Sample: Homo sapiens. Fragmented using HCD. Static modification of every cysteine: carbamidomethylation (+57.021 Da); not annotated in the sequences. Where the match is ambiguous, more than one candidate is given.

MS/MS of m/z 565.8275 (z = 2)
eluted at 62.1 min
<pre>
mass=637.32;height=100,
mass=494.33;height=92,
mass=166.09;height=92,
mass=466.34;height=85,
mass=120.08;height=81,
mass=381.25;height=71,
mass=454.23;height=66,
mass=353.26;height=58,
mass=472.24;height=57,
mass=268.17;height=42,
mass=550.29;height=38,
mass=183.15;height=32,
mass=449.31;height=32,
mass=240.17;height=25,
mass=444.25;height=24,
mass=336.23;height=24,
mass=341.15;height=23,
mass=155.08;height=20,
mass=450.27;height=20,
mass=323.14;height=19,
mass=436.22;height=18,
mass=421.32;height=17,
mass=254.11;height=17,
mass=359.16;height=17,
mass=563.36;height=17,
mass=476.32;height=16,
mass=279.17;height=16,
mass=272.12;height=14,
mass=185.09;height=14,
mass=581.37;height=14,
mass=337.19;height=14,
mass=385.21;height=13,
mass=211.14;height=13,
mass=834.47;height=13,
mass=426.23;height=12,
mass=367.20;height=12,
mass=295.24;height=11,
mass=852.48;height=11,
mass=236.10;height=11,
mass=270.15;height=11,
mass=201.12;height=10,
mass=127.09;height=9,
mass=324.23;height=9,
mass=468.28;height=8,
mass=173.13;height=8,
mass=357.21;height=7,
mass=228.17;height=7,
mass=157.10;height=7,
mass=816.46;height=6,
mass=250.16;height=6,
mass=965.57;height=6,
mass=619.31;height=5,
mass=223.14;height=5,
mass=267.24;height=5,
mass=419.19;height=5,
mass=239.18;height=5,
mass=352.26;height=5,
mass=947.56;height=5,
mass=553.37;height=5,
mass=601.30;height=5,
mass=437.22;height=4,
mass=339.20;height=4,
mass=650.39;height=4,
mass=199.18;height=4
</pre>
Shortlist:
#1 GPILLSPSSLF (0.50)
#2 GPLLLSPSSLF (0.50)
Observed mass: 1129.640 Da
Peak labels (best match): [(637.32, "y6"), (494.33, "b5"), (166.09, "y1"), (466.34, "a5"), (120.08, "imm(F)"), (381.25, "b4"), (353.26, "a4"), (268.17, "b3"), (550.29, "y5"), (183.15, "internal-PI-CO"), (240.17, "a3"), (155.08, "b2"), (254.11, "internal-SPS-H2O"), (359.16, "internal-SPSS"), (563.36, "b6-H2O"), (476.32, "b5-H2O"), (279.17, "y2"), (272.12, "internal-SPS"), (185.09, "internal-SP"), (581.37, "b6"), (385.21, "internal-LSPS"), (211.14, "internal-PI"), (834.47, "b9-H2O"), (852.48, "b9"), (201.12, "internal-LS"), (127.09, "a2"), (324.23, "internal-PIL"), (173.13, "internal-LS-CO"), (157.10, "internal-SP-CO"), (250.16, "b3-H2O"), (965.57, "b10"), (619.31, "y6-H2O"), (947.56, "b10-H2O"), (553.37, "a6")]